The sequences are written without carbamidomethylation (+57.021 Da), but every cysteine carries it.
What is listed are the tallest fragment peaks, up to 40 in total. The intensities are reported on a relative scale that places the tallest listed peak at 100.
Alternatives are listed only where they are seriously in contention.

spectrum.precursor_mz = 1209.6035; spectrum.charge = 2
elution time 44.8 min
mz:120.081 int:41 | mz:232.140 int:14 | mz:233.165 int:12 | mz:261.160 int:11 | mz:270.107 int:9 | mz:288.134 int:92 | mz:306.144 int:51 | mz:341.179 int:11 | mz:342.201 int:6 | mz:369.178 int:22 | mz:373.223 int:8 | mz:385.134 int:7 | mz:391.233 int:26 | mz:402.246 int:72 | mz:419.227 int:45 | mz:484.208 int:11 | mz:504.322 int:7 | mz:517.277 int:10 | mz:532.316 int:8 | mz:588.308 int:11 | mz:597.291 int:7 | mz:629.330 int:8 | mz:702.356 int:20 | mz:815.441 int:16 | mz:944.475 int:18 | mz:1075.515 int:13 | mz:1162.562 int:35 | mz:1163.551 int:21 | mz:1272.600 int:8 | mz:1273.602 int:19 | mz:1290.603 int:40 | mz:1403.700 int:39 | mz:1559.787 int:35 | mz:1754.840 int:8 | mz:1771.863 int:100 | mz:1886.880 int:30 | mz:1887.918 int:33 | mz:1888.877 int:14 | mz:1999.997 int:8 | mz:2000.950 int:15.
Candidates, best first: {"GTFIIDPDGVIQSMEINADGIGR": "99%"}
PTMs: none
Elemental formula: C104H168N28O36S
Calculated mass: 2417.1897 Da
Precursor mass error: +1.1 ppm
Matched intensity: 87%
Bond coverage: 16 of 22
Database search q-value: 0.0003
Stretches of unproven order: G1-F3, P7-D8, G9-V10, G20-I21, G22-R23
Interpreted peaks:
  120.081 immonium F
  232.140 y2
  233.165 internal-FI-CO
  261.160 internal-FI
  270.107 internal-PDG
  288.134 b3-H2O
  306.144 b3
  342.201 internal-IID
  369.178 internal-PDGV
  385.134 internal-DPDG
  391.233 a4
  402.246 y4
  419.227 b4
  504.322 a5
  517.277 y5
  532.316 b5
  588.308 y6
  629.330 b6-H2O
  702.356 y7
  815.441 y8
  944.475 y9
  1075.515 y10
  1162.562 y11
  1272.600 y12-H2O
  1273.602 y12-NH3
  1290.603 y12
  1403.700 y13
  1559.787 y15
  1754.840 y17-NH3
  1771.863 y17
  1886.880 y18
  1999.997 y19

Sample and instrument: Protease: trypsin. Instrument: Q Exactive HF, HCD.